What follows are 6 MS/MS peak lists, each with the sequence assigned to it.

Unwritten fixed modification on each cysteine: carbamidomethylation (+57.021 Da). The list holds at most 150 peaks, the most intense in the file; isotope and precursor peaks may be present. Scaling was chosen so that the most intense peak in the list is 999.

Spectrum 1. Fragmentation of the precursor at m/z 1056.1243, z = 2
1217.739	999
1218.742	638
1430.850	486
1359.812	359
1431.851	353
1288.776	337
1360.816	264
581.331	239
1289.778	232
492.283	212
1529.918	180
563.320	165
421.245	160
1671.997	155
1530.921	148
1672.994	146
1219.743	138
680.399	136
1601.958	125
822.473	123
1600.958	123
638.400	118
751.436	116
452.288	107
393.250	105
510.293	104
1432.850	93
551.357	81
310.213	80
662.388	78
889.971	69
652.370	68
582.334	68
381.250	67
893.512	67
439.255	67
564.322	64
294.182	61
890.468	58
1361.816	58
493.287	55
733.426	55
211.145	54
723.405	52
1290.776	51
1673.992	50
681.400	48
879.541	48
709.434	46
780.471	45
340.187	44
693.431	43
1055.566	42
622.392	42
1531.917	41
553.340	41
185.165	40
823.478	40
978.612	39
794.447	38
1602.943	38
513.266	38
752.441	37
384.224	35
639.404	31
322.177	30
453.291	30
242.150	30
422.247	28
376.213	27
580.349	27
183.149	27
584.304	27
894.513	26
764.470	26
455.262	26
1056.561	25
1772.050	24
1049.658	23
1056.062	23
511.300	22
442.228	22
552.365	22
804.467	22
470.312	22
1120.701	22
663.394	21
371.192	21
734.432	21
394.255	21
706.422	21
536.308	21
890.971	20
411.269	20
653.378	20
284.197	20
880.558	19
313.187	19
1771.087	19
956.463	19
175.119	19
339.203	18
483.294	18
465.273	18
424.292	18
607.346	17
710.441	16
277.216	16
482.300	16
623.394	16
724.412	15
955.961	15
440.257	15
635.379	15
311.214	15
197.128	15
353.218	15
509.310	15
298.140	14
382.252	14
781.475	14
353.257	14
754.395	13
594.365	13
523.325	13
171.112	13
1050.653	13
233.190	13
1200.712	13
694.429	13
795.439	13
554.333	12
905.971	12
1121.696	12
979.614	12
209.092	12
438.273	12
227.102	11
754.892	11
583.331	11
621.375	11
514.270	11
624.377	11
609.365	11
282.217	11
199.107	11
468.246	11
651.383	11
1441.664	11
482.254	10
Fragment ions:
  175.12 y1
  470.31 y4
  638.40 y6
  709.43 y7
  780.47 y8
  879.54 y9
  978.61 y10
  1049.66 y11
  1217.74 y13
  1288.78 y14
  1359.81 y15
  1430.85 y16
  1529.92 y17
  1600.96 y18
  1672.00 y19
  227.10 b2
  340.19 b3
  439.26 b4
  510.29 b5
  581.33 b6
  680.40 b7
  751.44 b8
  822.47 b9
  893.51 b10
  621.38 y6-NH3
  1200.71 y13-NH3
  209.09 b2-H2O
  322.18 b3-H2O
  421.25 b4-H2O
  492.28 b5-H2O
  563.32 b6-H2O
  662.39 b7-H2O
  733.43 b8-H2O
  804.47 b9-H2O
  199.11 a2
  482.30 a5
  171.11 internal VA
  183.15 internal PL-CO
  197.13 internal PV
  211.15 internal PL
  242.15 internal VAA
  284.20 internal LVA
  310.21 internal PLV
  313.19 internal AAVA
  339.20 internal PAAV
  381.25 internal PLVA
  438.27 internal PAAVV
  452.29 internal PLVAA
  509.31 internal PAAVVA
  551.36 internal PLVAAV
  311.21 internal PLV+i
  382.25 internal PLVA+i
  422.25 b4-H2O+i
  440.26 b4+i
  453.29 internal PLVAA+i
  493.29 b5-H2O+i
  511.30 b5+i
  552.37 internal PLVAAV+i
  564.32 b6-H2O+i
  582.33 b6+i
  639.40 y6+i
  663.39 b7-H2O+i
  681.40 b7+i
  710.44 y7+i
  734.43 b8-H2O+i
  752.44 b8+i
  781.48 y8+i
  823.48 b9+i
  894.51 b10+i
  979.61 y10+i
  1050.65 y11+i
  1218.74 y13+i
  1219.74 y13+2i
  1289.78 y14+i
  1290.78 y14+2i
  1360.82 y15+i
  1361.82 y15+2i
  1431.85 y16+i
  1432.85 y16+2i
  1530.92 y17+i
  1531.92 y17+2i
  1601.96 y18+i
  1672.99 y19+i
  1673.99 y19+2i
Candidate sequences:
1) EPLVAAVAAAPAAVVAAPAPVVR at M+1 (99%)
Bonds covered: 17 of 22
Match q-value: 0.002
From protein: RE04513p (Ccp84Ag, Q8MRD2)
Residues: 116-138
Order not fixed by the main ion series: E1-P2, P11-A12, P18-A19, P20-V22

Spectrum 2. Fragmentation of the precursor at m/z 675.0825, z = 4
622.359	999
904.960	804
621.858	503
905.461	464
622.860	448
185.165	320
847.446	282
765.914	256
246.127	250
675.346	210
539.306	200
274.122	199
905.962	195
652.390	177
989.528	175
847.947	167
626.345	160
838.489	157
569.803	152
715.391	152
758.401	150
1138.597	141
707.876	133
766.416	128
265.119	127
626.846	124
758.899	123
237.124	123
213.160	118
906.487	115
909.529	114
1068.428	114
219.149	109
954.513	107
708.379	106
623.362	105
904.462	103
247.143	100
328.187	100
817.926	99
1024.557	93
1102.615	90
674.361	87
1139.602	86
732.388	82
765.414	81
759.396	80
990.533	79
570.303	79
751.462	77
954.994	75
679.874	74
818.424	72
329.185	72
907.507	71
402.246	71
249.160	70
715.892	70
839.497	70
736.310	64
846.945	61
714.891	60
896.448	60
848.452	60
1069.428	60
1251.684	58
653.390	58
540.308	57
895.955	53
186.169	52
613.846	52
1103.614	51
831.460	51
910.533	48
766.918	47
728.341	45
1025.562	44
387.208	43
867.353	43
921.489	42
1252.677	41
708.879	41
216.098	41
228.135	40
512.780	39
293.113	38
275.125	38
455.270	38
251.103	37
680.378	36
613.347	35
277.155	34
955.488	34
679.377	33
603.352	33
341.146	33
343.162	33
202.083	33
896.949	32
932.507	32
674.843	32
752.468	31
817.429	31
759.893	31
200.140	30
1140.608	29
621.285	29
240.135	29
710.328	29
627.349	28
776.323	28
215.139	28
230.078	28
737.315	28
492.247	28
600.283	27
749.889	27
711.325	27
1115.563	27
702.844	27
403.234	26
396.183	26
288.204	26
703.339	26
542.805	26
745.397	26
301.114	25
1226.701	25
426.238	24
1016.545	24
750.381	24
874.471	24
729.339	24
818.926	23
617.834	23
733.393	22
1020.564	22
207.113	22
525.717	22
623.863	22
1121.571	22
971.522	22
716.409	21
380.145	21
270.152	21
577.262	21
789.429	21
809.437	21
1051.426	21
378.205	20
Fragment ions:
  288.20 y2
  402.25 y3
  539.31 y4
  270.15 y4(2+)
  652.39 y5
  751.46 y6
  838.49 y7
  909.53 y8
  455.27 y8(2+)
  1024.56 y9
  512.78 y9(2+)
  1138.60 y10
  569.80 y10(2+)
  1251.68 y11
  626.35 y11(2+)
  707.88 y12(2+)
  758.40 y13(2+)
  293.11 b2
  492.25 b4
  621.29 b5
  736.31 b6
  867.35 b7
  1068.43 b9
  1121.57 y10-NH3
  617.83 y11-NH3(2+)
  749.89 y13-NH3(2+)
  525.72 b9-H2O(2+)
  265.12 a2
  301.11 internal NDA
  343.16 internal LND
  378.21 internal LTY
  540.31 y4+i
  570.30 y10(2+)+i
  626.85 y11(2+)+i
  627.35 y11(2+)+2i
  653.39 y5+i
  708.38 y12(2+)+i
  708.88 y12(2+)+2i
  737.32 b6+i
  752.47 y6+i
  758.90 y13(2+)+i
  759.40 y13(2+)+2i
  759.89 y13(2+)+3i
  839.50 y7+i
  910.53 y8+i
  1025.56 y9+i
  1069.43 b9+i
  1139.60 y10+i
  1140.61 y10+2i
  1252.68 y11+i
Candidate sequences:
1) YEKAEDMSNLTYLNDASVLHNLR at M+1 (99%)
Bonds covered: 18 of 22
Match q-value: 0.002
Order not fixed by the main ion series: Y1-E2, K3-A4, S8-N9, L22-R23

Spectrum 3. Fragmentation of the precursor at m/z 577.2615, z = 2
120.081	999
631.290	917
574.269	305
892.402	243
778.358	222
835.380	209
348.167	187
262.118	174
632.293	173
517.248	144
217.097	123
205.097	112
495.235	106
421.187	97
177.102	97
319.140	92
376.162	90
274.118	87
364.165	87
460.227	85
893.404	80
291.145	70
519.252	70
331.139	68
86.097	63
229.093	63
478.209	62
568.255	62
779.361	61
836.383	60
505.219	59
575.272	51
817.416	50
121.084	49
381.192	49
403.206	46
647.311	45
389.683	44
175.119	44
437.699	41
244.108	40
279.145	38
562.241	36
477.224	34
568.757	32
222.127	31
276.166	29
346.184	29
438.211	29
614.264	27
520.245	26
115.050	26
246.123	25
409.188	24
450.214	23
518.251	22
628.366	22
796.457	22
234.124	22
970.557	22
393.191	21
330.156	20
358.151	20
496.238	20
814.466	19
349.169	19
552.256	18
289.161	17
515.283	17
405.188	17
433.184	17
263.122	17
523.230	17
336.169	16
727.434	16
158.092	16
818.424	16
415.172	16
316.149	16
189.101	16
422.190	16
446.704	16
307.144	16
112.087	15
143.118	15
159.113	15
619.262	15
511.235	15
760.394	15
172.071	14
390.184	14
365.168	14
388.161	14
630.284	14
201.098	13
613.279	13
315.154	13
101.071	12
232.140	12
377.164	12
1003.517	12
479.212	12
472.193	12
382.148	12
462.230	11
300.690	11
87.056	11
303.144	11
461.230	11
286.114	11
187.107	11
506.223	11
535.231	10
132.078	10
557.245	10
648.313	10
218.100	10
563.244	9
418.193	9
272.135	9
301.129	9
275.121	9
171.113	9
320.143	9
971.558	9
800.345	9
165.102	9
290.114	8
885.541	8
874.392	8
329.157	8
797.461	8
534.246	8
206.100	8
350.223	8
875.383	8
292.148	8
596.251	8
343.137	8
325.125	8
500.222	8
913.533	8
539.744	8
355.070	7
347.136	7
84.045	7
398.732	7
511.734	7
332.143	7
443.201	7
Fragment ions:
  175.12 y1
  232.14 y2
  289.16 y3
  346.18 y4
  403.21 y5
  460.23 y6
  517.25 y7
  574.27 y8
  631.29 y9
  316.15 y9(2+)
  778.36 y10
  389.68 y10(2+)
  835.38 y11
  418.19 y11(2+)
  892.40 y12
  446.70 y12(2+)
  115.05 b2
  262.12 b3
  319.14 b4
  376.16 b5
  523.23 b6
  158.09 y1-NH3
  272.14 y3-NH3
  329.16 y4-NH3
  443.20 y6-NH3
  500.22 y7-NH3
  557.25 y8-NH3
  614.26 y9-NH3
  875.38 y12-NH3
  244.11 b3-H2O
  301.13 b4-H2O
  358.15 b5-H2O
  505.22 b6-H2O
  562.24 b7-H2O
  619.26 b8-H2O
  87.06 a2
  234.12 a3
  291.15 a4
  348.17 a5
  495.24 a6
  568.26 prec-H2O(2+)
  172.07 internal GGG
  177.10 internal GF-CO
  205.10 internal GF
  229.09 internal GGGG
  409.19 internal FGGF
  112.09 imm R-NH3
  120.08 imm F
  121.08 imm F+i
  206.10 internal GF+i
  263.12 b3+i
  292.15 a4+i
  320.14 b4+i
  349.17 a5+i
  377.16 b5+i
  390.18 y10(2+)+i
  461.23 y6+i
  496.24 a6+i
  506.22 b6-H2O+i
  518.25 y7+i
  563.24 b7-H2O+i
  568.76 prec-H2O(2+)+i
  575.27 y8+i
  632.29 y9+i
  779.36 y10+i
  836.38 y11+i
  893.40 y12+i
Candidate sequences:
1) GGFGGFGGGGGGGGR (99%)
Bonds covered: 13 of 14
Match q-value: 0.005
From protein: GEO11429p1 (Dmel\CG17107, Q9VKS2)
Residues: 22-36
Order not fixed by the main ion series: none

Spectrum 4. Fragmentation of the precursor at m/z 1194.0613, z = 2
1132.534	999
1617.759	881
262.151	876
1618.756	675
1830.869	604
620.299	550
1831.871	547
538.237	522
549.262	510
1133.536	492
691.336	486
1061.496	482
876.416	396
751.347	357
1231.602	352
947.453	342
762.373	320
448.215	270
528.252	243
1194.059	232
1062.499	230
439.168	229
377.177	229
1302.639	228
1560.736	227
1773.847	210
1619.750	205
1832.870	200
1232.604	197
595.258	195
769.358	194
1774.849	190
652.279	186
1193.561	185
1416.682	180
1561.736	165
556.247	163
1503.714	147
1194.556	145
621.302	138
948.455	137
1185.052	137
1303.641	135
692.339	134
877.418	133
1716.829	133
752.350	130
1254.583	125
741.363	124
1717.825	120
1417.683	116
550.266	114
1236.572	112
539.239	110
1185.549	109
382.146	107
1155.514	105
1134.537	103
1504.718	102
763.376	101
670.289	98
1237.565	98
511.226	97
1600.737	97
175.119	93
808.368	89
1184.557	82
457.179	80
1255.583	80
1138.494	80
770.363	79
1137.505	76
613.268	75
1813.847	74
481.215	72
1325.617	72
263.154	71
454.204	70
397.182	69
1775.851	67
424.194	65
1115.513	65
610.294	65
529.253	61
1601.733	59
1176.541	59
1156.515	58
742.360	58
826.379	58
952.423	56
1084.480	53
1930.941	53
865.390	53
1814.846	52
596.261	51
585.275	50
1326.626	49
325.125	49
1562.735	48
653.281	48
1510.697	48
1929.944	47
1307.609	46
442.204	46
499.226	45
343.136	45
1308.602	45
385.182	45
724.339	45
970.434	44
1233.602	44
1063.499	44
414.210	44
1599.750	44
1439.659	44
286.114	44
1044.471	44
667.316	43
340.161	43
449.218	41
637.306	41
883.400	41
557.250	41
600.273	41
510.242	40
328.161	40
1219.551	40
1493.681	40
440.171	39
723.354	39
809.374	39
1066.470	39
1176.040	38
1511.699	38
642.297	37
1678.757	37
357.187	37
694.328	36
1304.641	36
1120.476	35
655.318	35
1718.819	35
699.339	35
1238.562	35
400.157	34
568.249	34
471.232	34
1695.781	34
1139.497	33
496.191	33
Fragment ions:
  175.12 y1
  262.15 y2
  377.18 y3
  448.22 y4
  549.26 y5
  620.30 y6
  691.34 y7
  762.37 y8
  876.42 y9
  947.45 y10
  1061.50 y11
  1132.53 y12
  1231.60 y13
  1302.64 y14
  1416.68 y15
  1503.71 y16
  1560.74 y17
  1617.76 y18
  1716.83 y19
  1773.85 y20
  1830.87 y21
  1929.94 y22
  286.11 b5
  343.14 b6
  400.16 b7
  457.18 b8
  556.25 b9
  613.27 b10
  670.29 b11
  769.36 b12
  826.38 b13
  883.40 b14
  970.43 b15
  1084.48 b16
  1155.51 b17
  1254.58 b18
  1325.62 b19
  1439.66 b20
  1510.70 b21
  1695.78 b23
  1044.47 y11-NH3
  1115.51 y12-NH3
  1599.75 y18-H2O
  1600.74 y18-NH3
  1813.85 y21-NH3
  325.13 b6-H2O
  382.15 b7-H2O
  439.17 b8-H2O
  538.24 b9-H2O
  595.26 b10-H2O
  652.28 b11-H2O
  751.35 b12-H2O
  808.37 b13-H2O
  865.39 b14-H2O
  952.42 b15-H2O
  1066.47 b16-H2O
  1137.51 b17-H2O
  1138.49 b17-NH3
  1236.57 b18-H2O
  1307.61 b19-H2O
  1493.68 b21-NH3
  1678.76 b23-NH3
  528.25 a9
  585.28 a10
  642.30 a11
  741.36 a12
  1184.56 prec-H2O(2+)
  1185.05 prec-NH3(2+)
  1193.56 prec(2+)
  328.16 internal ANAA
  263.15 y2+i
  440.17 b8-H2O+i
  449.22 y4+i
  529.25 a9+i
  539.24 b9-H2O+i
  550.27 y5+i
  557.25 b9+i
  596.26 b10-H2O+i
  621.30 y6+i
  653.28 b11-H2O+i
  692.34 y7+i
  742.36 a12+i
  752.35 b12-H2O+i
  763.38 y8+i
  770.36 b12+i
  809.37 b13-H2O+i
  877.42 y9+i
  948.46 y10+i
  1062.50 y11+i
  1063.50 y11+2i
  1133.54 y12+i
  1134.54 y12+2i
  1139.50 b17-NH3+i
  1156.52 b17+i
  1185.55 prec-NH3(2+)+i
  1194.06 prec(2+)+i
  1194.56 prec(2+)+2i
  1232.60 y13+i
  1233.60 y13+2i
  1237.57 b18-H2O+i
  1238.56 b18-H2O+2i
  1255.58 b18+i
  1303.64 y14+i
  1304.64 y14+2i
  1308.60 b19-H2O+i
  1326.63 b19+i
  1417.68 y15+i
  1504.72 y16+i
  1511.70 b21+i
  1561.74 y17+i
  1562.74 y17+2i
  1601.73 y18-NH3+i
  1618.76 y18+i
  1619.75 y18+2i
  1717.83 y19+i
  1718.82 y19+2i
  1774.85 y20+i
  1775.85 y20+2i
  1814.85 y21-NH3+i
  1831.87 y21+i
  1832.87 y21+2i
  1930.94 y22+i
Candidate sequences:
1) GGGGGGGGVGGVGGSNAVANANAAATADSR at M+1 (99%)
Bonds covered: 25 of 29
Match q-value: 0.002
From protein: GEO11429p1 (Dmel\CG17107, Q9VKS2)
Residues: 37-66
Order not fixed by the main ion series: none

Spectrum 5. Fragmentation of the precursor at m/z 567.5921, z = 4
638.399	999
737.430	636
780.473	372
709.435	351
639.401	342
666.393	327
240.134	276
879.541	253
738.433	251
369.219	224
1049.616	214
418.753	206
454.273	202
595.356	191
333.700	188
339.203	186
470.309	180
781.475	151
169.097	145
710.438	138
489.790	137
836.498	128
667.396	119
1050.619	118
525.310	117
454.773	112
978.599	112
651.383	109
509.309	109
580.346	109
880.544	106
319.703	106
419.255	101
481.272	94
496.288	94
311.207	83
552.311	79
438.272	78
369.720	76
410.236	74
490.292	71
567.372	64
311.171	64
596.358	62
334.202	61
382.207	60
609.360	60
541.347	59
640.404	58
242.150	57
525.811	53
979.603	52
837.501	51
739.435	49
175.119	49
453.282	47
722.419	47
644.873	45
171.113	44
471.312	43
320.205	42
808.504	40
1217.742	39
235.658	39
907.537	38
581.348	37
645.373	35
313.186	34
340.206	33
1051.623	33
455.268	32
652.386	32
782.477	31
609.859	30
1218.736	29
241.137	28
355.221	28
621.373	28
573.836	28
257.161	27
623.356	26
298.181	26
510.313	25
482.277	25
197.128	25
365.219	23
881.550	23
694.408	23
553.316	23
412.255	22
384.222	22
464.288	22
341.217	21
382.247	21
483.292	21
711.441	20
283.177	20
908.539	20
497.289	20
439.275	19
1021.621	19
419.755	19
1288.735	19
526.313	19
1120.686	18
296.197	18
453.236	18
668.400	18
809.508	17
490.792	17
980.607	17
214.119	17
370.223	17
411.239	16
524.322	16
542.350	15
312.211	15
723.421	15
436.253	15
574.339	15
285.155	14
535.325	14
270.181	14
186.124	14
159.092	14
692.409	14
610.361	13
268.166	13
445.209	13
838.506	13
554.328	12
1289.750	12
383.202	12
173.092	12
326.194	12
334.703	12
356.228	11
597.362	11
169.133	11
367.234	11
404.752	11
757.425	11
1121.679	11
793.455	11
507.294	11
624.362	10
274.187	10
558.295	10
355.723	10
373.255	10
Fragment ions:
  175.12 y1
  274.19 y2
  373.26 y3
  470.31 y4
  235.66 y4(2+)
  541.35 y5
  638.40 y6
  319.70 y6(2+)
  709.44 y7
  355.22 y7(2+)
  780.47 y8
  879.54 y9
  1120.69 y12
  1217.74 y13
  383.20 b3
  496.29 b4
  595.36 b5
  298.18 b5(2+)
  666.39 b6
  333.70 b6(2+)
  737.43 b7
  369.22 b7(2+)
  836.50 b8
  418.75 b8(2+)
  907.54 b9
  454.27 b9(2+)
  489.79 b10(2+)
  1049.62 b11
  525.31 b11(2+)
  573.84 b12(2+)
  609.36 b13(2+)
  1288.74 b14
  644.87 b14(2+)
  694.41 b15(2+)
  257.16 y2-NH3
  453.28 y4-NH3
  524.32 y5-NH3
  621.37 y6-NH3
  692.41 y7-NH3
  240.13 b4-NH3(2+)
  410.24 b8-NH3(2+)
  481.27 b10-NH3(2+)
  808.50 a8
  1021.62 a11
  169.10 internal AP
  169.13 internal PV-CO
  171.11 internal VA
  197.13 internal PV
  214.12 internal AAA
  242.15 internal VAA
  268.17 internal APV
  270.18 internal AVV
  296.20 internal PVV
  311.17 internal AAAP
  313.19 internal AAVA
  339.20 internal PAAV
  341.22 internal VAAV
  365.22 internal PAPV
  367.23 internal APVV
  438.27 internal PAAVV
  464.29 internal PAPVV
  509.31 internal PAAVVA
  320.21 y6(2+)+i
  334.20 b6(2+)+i
  334.70 b6(2+)+2i
  340.21 internal PAAV+i
  355.72 y7(2+)+i
  369.72 b7(2+)+i
  370.22 b7(2+)+2i
  419.26 b8(2+)+i
  419.76 b8(2+)+2i
  439.28 internal PAAVV+i
  454.77 b9(2+)+i
  471.31 y4+i
  490.29 b10(2+)+i
  490.79 b10(2+)+2i
  497.29 b4+i
  510.31 internal PAAVVA+i
  525.81 b11(2+)+i
  526.31 b11(2+)+2i
  542.35 y5+i
  574.34 b12(2+)+i
  596.36 b5+i
  597.36 b5+2i
  609.86 b13(2+)+i
  610.36 b13(2+)+2i
  639.40 y6+i
  640.40 y6+2i
  645.37 b14(2+)+i
  667.40 b6+i
  668.40 b6+2i
  710.44 y7+i
  711.44 y7+2i
  738.43 b7+i
  739.44 b7+2i
  781.48 y8+i
  782.48 y8+2i
  809.51 a8+i
  837.50 b8+i
  838.51 b8+2i
  880.54 y9+i
  881.55 y9+2i
  908.54 b9+i
  1050.62 b11+i
  1051.62 b11+2i
  1121.68 y12+i
  1218.74 y13+i
Candidate sequences:
1) REPLVAAVAAAPAAVVAAPAPVVR at M+1 (99%)
Bonds covered: 21 of 23
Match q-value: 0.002
From protein: RE04513p (Ccp84Ag, Q8MRD2)
Residues: 115-138
Order not fixed by the main ion series: R1-P3

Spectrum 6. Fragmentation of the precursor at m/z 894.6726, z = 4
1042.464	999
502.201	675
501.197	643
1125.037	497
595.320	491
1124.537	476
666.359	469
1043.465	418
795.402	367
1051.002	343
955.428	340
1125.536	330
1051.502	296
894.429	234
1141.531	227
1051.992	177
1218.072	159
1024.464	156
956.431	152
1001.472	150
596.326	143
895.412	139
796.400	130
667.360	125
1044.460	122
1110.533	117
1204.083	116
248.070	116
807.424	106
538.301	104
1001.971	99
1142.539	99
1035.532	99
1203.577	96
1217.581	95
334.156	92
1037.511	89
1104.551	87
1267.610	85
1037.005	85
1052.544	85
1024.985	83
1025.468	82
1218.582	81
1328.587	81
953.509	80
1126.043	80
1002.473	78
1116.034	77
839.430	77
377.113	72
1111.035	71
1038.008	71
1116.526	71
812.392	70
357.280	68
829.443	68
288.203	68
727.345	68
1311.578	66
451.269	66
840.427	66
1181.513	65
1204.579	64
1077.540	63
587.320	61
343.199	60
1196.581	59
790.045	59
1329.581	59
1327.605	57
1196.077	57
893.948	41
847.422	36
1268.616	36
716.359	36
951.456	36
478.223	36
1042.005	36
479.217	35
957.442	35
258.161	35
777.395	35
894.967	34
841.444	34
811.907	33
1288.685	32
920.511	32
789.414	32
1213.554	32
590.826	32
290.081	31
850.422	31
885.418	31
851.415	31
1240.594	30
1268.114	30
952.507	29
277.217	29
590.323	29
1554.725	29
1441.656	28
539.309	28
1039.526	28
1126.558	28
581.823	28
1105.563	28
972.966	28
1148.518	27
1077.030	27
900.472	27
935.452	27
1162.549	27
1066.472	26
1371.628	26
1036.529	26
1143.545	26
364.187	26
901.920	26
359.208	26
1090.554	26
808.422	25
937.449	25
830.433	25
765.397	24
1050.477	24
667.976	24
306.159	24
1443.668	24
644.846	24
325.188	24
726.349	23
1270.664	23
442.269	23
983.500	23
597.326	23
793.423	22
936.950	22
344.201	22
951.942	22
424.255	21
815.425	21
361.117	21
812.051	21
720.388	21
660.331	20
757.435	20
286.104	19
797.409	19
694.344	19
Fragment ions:
  288.20 y2
  451.27 y3
  538.30 y4
  595.32 y5
  666.36 y6
  795.40 y7
  955.43 y8
  478.22 y8(2+)
  1042.46 y9
  1141.53 y10
  1327.61 y11
  364.19 b3
  479.22 b4
  694.34 b6
  807.42 b7
  920.51 b8
  1035.53 b9
  850.42 b14(2+)
  972.97 b16(2+)
  1001.47 b17(2+)
  667.98 b17(3+)
  1051.00 b18(2+)
  1124.54 b19(2+)
  1217.58 b20(2+)
  812.05 b20(3+)
  777.40 y7-H2O
  1024.46 y9-H2O
  789.41 b7-H2O
  1042.01 b18-H2O(2+)
  1116.03 b19-NH3(2+)
  894.43 prec(4+)
  248.07 internal SC
  290.08 internal CE
  306.16 internal FW-CO
  334.16 internal FW
  361.12 internal CEA
  377.11 internal SCE
  539.31 y4+i
  596.33 y5+i
  597.33 y5+2i
  667.36 y6+i
  796.40 y7+i
  797.41 y7+2i
  808.42 b7+i
  812.39 b20(3+)+i
  956.43 y8+i
  957.44 y8+2i
  1001.97 b17(2+)+i
  1002.47 b17(2+)+2i
  1025.47 y9-H2O+i
  1036.53 b9+i
  1043.47 y9+i
  1044.46 y9+2i
  1051.50 b18(2+)+i
  1116.53 b19-NH3(2+)+i
  1125.04 b19(2+)+i
  1125.54 b19(2+)+2i
  1126.04 b19(2+)+3i
  1142.54 y10+i
  1143.55 y10+2i
  1218.07 b20(2+)+i
  1218.58 b20(2+)+2i
Candidate sequences:
1) TVYDSKLLDYDETRNMGVFWVSCEAGSYIR at M+1 (99%)
Bonds covered: 20 of 29
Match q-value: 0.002
Order not fixed by the main ion series: T1-Y3, S5-K6, Y10-R14, N15-M16, I29-R30

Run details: The sample under study is from Drosophila melanogaster. The study asks how the Drosophila endopeptidase Neprilysin 4 (Nep4) regulates SERCA-inhibitory Sarcolamban micropeptides, and through them muscle contraction and heart function. In this dataset, anti-GFP pull-downs from third instar larvae expressing GFP-tagged Nep4 in muscle were run to find interaction partners. Label-free quantification was planned against GFP-only control genotypes. Recorded for this sample: material: third instar larvae; genotype: mef2-Gal4 > UAS-Nep4A::roGFP (muscle overexpression of GFP-tagged Nep4); treatment: bait: Nep4A::roGFP; extract: anti-GFP pull-down, on-bead tryptic digest. The protease used was trypsin. Which instrument? Q Exactive.